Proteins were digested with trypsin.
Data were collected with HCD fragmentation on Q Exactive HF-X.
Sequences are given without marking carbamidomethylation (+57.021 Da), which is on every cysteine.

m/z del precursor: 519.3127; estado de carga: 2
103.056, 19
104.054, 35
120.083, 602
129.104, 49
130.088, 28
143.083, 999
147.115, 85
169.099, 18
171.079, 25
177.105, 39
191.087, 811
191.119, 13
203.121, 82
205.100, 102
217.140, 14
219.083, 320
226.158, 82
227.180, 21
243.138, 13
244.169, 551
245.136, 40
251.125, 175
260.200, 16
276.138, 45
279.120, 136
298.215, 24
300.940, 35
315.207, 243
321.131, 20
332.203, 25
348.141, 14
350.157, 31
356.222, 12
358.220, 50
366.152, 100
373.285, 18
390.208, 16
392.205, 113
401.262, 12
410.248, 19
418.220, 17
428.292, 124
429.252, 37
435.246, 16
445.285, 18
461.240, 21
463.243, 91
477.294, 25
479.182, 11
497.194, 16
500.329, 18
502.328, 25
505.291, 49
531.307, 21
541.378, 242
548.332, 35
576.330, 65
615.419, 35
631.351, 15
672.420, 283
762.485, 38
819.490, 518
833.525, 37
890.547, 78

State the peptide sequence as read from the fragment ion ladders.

The neutral mass of the precursor (m/z 519.3127, 2+) is 1036.611 Da.

y series, read from the C-terminus, starting from water plus a proton (19.018):
y1 147.115: +128.097 = K
y2 260.200: +113.085 = L/I
y3 373.285: +113.085 = L/I
y4 502.328: +129.043 = E
y5 615.419: +113.091 = L/I
y6 762.485: +147.066 = F
y7 833.525: +71.040 = A
y8 890.547: +57.022 = G
From: last y ion; to: whole peptide (MH+); difference: 147.07 = F

The b series is read from the N-terminus and starts from a proton (1.007):
b2 205.100: +204.093 = tentatively F + G, order unknown
b3 276.138: +71.038 = A

Matched peptide: FGAFIEIIK. Calculated mass: 1036.596 Da. The steps do not tell L from I, so the letters chosen there are not shown by the ladders.

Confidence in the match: confident
Ions assigned:
120.083  imm. F
129.104  y1-H2O
130.088  y1-NH3
147.115  y1
177.105  a2
205.100  b2
260.200  y2
276.138  b3
373.285  y3
502.328  y4
615.419  y5
762.485  y6
833.525  y7
890.547  y8
Probably co-isolated: SMFMLLAPK, charge 2, m/z 519.29; its peaks: b2 219.083, y2 244.169, y3 315.207, b3 366.152, y4 428.292, b4 497.194, y5 541.378, y6 672.420, y7 819.490